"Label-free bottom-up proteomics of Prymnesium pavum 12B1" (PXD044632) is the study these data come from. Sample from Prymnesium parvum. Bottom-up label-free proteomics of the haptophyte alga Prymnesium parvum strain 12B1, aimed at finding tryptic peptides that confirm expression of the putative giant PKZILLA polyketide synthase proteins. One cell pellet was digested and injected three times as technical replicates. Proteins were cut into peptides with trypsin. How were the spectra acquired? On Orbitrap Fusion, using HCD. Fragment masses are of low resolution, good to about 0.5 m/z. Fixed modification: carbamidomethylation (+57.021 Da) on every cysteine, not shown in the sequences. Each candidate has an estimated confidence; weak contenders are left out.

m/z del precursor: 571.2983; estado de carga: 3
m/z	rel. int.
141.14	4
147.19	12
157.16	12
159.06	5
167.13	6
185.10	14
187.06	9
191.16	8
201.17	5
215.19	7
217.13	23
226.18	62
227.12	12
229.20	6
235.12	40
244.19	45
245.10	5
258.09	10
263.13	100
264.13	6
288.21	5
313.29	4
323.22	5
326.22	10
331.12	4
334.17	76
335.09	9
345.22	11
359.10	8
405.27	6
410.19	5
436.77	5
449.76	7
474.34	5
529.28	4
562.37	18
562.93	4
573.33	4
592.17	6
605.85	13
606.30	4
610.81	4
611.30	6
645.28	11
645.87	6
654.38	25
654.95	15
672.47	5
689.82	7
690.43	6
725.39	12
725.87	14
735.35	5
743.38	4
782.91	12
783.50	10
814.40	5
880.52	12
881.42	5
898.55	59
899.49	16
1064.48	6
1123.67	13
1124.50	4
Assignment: FDAAPSPKPEVVETPK
Conf.: high
PTMs: none
Elemental formula: C78H122N18O25
Theoretical neutral mass: 1710.8829 Da
Precursor mass error: -5.7 ppm
Share of listed intensity explained: 68%
Cleavages seen: 13 of 15
Protein match: TolA protein (AB1Y20_022937, A0AB34JES2)
Residues: 357-372
Organism: Prymnesium parvum
Observed mass: 1710.873 Da
Residues the ladder does not order: P7-K8, P9-E10
What each peak is: {"y1": 147.19, "y2": 244.19, "y3": 345.22, "y4": 474.34, "y5": 573.33, "y6": 672.47, "y8": 898.55, "y8 2+": 449.76, "y10": 1123.67, "y10 2+": 562.37, "y11 2+": 605.85, "y13 2+": 689.82, "y14 2+": 725.39, "y15 2+": 782.91, "b2": 263.13, "b3": 334.17, "b4": 405.27, "b8": 814.40, "y2-H2O": 226.18, "y8-H2O": 880.52, "b12-H2O 2+": 610.81, "a2": 235.12, "y12 2+ or y6-H2O": 654.38, "b15 2+ or y7-H2O": 783.50, "y8-H2O isotope": 881.42, "y8 isotope": 899.49, "y10 isotope": 1124.50}